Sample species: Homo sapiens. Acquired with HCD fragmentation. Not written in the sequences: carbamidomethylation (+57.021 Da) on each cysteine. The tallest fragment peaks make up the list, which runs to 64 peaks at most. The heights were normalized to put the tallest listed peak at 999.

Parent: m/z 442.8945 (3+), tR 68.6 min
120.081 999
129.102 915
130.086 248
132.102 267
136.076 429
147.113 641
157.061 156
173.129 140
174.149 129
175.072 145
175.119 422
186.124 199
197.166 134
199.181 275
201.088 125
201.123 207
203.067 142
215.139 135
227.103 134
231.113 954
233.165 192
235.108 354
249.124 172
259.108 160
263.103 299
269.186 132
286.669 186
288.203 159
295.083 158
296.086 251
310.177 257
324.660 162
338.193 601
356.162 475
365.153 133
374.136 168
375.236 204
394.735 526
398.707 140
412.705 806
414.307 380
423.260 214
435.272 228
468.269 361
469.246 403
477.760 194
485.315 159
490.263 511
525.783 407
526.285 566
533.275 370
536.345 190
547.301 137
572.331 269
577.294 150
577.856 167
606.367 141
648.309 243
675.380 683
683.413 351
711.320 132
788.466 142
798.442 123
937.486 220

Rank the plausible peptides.
EFDFLGKDSIR
Est. probability: 0.99

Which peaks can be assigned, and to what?
y1 +R = 175.119, y2 +I = 288.203, y3 +S = 375.236, y4 +D = 490.263, y6 +GK = 675.380, y6++ = 338.193, y7 +L = 788.466, y7++ = 394.735, y8++ +F = 468.269, y9++ +D = 525.783, b2-H2O = 259.108, b3-H2O = 374.136, a2 = 249.124, imm F = 120.081